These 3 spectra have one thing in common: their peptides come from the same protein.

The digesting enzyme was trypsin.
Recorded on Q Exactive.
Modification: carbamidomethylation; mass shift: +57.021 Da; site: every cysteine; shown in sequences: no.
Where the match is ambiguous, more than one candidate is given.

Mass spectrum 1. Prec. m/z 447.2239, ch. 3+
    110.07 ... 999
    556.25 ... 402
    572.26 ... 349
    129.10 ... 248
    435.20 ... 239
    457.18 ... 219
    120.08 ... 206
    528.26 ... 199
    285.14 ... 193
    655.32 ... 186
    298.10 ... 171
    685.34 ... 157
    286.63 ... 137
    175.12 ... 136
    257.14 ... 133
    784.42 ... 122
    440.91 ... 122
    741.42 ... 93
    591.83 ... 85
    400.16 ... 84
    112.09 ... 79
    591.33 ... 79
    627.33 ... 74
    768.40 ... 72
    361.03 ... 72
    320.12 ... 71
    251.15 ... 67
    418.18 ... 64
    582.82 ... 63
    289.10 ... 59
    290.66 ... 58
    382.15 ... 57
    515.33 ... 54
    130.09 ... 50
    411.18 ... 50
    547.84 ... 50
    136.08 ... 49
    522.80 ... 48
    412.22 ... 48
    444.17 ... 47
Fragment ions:
- 110.07: imm(H)
- 120.08: imm(F)
- 129.10: y1-H2O
- 130.09: y1-NH3
- 251.15: int. LH
- 257.14: a2
- 285.14: b2
- 286.63: y4^2
- 289.10: int. CQ
- 298.10: int. HC
- 320.12: int. FDG
- 382.15: b3-H2O
- 400.16: b3
- 411.18: int. LHC
- 418.18: y3-NH3
- 435.20: y3
- 457.18: b4
- 528.26: a5
- 556.25: b5
- 572.26: y4
- 627.33: a6
- 655.32: b6
- 685.34: y5
- 768.40: b7
- 784.42: y6
Top hit: HFDGVVLHCQK
Confidence in the match: 0.99
Runners-up: none

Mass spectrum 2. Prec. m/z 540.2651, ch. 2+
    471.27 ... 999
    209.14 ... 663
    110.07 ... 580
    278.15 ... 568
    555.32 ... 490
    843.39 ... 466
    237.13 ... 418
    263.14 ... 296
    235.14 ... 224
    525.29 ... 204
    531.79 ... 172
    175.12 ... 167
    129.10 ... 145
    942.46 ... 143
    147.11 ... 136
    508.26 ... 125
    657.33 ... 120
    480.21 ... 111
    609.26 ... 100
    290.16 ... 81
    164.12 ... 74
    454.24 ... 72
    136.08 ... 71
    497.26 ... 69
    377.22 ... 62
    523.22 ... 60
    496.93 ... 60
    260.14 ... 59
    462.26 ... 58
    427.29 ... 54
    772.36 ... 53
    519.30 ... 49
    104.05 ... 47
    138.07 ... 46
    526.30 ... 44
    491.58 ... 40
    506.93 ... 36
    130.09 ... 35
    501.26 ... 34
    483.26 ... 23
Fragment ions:
- 110.07: imm(H)
- 175.12: y1
- 209.14: a2
- 237.13: b2
- 290.16: b3-H2O
- 454.24: y4-NH3
- 471.27: y4
- 609.26: b6
- 657.33: y6
- 772.36: y7
- 843.39: y8
- 942.46: y9
Top hit: HVADADPAQR
Confidence in the match: 0.99
Runners-up: none

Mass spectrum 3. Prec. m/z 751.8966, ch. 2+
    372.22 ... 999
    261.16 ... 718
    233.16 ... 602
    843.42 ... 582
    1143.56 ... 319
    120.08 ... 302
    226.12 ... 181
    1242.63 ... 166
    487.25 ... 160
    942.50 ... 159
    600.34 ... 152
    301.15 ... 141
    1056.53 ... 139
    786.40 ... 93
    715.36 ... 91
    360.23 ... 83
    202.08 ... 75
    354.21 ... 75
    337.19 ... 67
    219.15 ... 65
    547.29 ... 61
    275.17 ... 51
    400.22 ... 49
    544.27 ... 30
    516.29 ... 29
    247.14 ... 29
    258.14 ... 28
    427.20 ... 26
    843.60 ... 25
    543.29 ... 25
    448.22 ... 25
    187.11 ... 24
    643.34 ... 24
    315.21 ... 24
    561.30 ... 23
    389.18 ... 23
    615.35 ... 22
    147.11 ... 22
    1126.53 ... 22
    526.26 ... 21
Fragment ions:
- 120.08: imm(F)
- 147.11: y1
- 187.11: int. VS
- 202.08: int. SN
- 219.15: int. FV-CO
- 226.12: int. PQ
- 233.16: a2
- 247.14: int. FV
- 258.14: y2-NH3
- 261.16: b2
- 275.17: y2
- 301.15: int. VSN
- 354.21: y3-H2O
- 360.23: b3
- 372.22: y3
- 400.22: int. VSNV
- 448.22: int. FVSN
- 487.25: y4
- 543.29: b5-H2O
- 544.27: b5-NH3
- 561.30: b5
- 600.34: y5
- 715.36: y6
- 786.40: y7
- 843.42: y8
- 942.50: y9
- 1056.53: y10
- 1126.53: y11-NH3
- 1143.56: y11
- 1242.63: y12
Top hit: IFVSNVGADIDPQK
Confidence in the match: 0.99
Runners-up: none

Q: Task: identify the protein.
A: RNA binding protein (SHCRBa_261_O20_R_230, A0A059PZ64, Saccharum hybrid).

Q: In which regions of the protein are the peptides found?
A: HVADADPAQR (129-138), IFVSNVGADIDPQK (246-259), HFDGVVLHCQK (308-318).

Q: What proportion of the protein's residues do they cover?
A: They account for 35 of the protein's 467 residues (7%).